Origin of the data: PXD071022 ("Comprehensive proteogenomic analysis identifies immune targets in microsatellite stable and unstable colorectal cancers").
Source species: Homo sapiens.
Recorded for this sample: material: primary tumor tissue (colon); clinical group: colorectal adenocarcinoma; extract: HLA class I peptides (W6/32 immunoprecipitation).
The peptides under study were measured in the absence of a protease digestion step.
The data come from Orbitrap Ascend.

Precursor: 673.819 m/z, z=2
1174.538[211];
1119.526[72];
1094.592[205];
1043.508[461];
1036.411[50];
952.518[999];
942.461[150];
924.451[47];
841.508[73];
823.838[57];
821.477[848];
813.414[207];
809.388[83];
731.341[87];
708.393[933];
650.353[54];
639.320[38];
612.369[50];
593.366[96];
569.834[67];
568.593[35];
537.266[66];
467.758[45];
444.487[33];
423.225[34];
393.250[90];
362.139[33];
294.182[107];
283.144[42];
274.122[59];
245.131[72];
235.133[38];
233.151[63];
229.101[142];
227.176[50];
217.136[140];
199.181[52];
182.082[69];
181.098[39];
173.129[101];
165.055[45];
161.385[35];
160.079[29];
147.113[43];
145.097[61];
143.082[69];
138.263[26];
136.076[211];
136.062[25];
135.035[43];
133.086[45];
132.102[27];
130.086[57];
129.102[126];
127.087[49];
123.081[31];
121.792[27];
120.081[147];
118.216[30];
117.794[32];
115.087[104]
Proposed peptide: ATMTEYLNFEK, 0.98
Modified residues: none; Bonds covered: 8 of 10; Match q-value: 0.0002; From protein: Epithelial splicing regulatory protein 1 (ESRP1, Q6NXG1); Protein's organism: Homo sapiens; Measured neutral mass: 1345.623 Da; Residues the ladder does not order: A1-T2, F9-E10
Matched peaks:
- 147.11: y1
- 423.23: y3
- 537.27: y4
- 650.35: y5
- 813.41: y6
- 942.46: y7
- 1043.51: y8
- 1174.54: y9
- 129.10: y1-H2O
- 130.09: y1-NH3
- 924.45: y7-H2O
- 145.10: a2
- 362.14: MTE internal
- 120.08: imm(F)
- 136.08: imm(Y)